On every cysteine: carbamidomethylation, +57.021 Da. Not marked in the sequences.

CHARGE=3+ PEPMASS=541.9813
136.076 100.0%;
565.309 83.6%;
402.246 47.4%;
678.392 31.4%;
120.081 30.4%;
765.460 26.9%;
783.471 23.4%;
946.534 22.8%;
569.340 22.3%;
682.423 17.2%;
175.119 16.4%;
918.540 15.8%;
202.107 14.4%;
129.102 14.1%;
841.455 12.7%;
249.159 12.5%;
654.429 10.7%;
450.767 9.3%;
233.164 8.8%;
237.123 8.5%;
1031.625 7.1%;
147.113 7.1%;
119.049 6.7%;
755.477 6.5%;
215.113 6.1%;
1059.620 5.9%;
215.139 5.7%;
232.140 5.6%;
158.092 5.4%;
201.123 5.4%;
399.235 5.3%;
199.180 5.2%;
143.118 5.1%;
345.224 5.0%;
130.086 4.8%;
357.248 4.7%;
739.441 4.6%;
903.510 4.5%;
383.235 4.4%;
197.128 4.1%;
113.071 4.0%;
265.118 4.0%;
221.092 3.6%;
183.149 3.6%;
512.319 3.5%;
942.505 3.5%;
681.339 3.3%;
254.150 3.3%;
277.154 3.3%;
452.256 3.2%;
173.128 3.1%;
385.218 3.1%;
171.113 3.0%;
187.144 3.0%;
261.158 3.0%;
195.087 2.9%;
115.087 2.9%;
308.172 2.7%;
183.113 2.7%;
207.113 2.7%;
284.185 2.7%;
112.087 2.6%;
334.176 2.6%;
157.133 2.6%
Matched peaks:
175.119: y1
232.140: y2
345.224: y3
402.246: y4
565.309: y5
678.392: y6
841.455: y7
942.505: y8
399.235: b3
512.319: b4
569.340: b5
682.423: b6
783.471: b7
946.534: b8
1059.620: b9
158.092: y1-NH3
215.113: y2-NH3
385.218: y4-NH3
765.460: b7-H2O
383.235: b7-H2O²⁺
654.429: a6
755.477: a7
918.540: a8
1031.625: a9
143.118: int. IG-CO
171.113: int. IG
187.144: int. LT-CO
197.128: int. LT-H2O
215.139: int. LT
221.092: int. YG
237.123: int. TY-CO
249.159: int. YI-CO
265.118: int. TY
277.154: int. YI
334.176: int. IYG
112.087: imm R-NH3
136.076: imm Y
Possible identities:
1. RIEIGLTYIYGIGR | 0.99
Modified residues: none
Molecular formula: C75H122N20O20
Calculated mass: 1622.9144 Da
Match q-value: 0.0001
Neutral mass: 1622.922 Da
Residues whose order the peaks leave open: R1-E3

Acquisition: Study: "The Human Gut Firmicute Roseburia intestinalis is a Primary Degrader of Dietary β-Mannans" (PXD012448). Taxonomy: Roseburia intestinalis L1-82. Sample conditions: strain: L1-82; genome: PRJNA30005; medium: YCFA with 0.5% glucose; time: mid-exponential phase. The protein sample was treated with trypsin for digestion. The mass spectrometer used was Q Exactive, with HCD as the fragmentation method.